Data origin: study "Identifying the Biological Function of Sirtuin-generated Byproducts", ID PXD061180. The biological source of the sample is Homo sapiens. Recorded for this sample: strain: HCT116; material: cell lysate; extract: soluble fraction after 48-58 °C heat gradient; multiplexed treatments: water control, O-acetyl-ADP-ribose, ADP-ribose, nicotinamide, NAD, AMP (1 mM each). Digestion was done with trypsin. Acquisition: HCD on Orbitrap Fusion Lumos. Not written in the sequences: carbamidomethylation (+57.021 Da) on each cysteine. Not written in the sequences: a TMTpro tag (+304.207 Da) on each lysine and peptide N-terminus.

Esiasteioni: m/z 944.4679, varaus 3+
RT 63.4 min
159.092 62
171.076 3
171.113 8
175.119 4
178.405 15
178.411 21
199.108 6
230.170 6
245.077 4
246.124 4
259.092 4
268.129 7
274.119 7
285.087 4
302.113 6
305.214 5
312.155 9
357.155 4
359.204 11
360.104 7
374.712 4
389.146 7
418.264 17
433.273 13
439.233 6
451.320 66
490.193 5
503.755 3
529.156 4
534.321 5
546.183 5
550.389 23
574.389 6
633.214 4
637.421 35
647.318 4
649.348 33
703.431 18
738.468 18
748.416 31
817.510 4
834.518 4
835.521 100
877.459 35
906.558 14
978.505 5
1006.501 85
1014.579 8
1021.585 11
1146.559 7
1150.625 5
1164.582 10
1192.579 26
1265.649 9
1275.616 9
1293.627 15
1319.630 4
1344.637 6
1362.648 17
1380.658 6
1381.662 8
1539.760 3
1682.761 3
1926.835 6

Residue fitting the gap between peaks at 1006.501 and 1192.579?
Delta = 186.078; match: tryptophan (W) (residue mass 186.079).

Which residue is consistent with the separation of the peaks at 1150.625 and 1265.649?
That is a gap of 115.024, so it matches aspartate (D) (residue mass 115.027).

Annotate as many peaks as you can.
y1: 451.320
y2: 550.389
y3: 637.421
y4: 738.468
y5: 835.521
y5 2+: 418.264
y6: 906.558
y7: 1021.585
y8: 1150.625
y9: 1265.649
b1: 433.273
b2: 534.321
b3: 649.348
b4: 748.416
b5: 877.459
b6: 1006.501
b7: 1192.579
b8: 1293.627
b9: 1380.658
y5-H2O: 817.510
b8-H2O: 1275.616
b9-H2O: 1362.648
a6: 978.505
a7: 1164.582
int(PT-CO): 171.113
int(PT): 199.108
int(DE): 245.077
int(SW-CO): 246.124
int(EE): 259.092
int(SW): 274.119
int(WD): 302.113
int(DED): 360.104
int(SWD): 389.146
int(TSWD): 490.193
int(WDED): 546.183
imm(W): 159.092
intact tag: 305.214
b9 M+1: 1381.662

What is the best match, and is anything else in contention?
QTDVEEWTSWDEDAPTSVK (99%)

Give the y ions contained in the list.
y1, y2, y3, y4, y5, y6, y7, y8 and y9.

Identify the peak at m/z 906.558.
Assignment for m/z 906.558: y6, i.e. the last 6 residues (APTSVK), charge 1+.

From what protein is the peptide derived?
Receptor-binding cancer antigen expressed on SiSo cells (EBAG9, O00559), residues 54 to 72.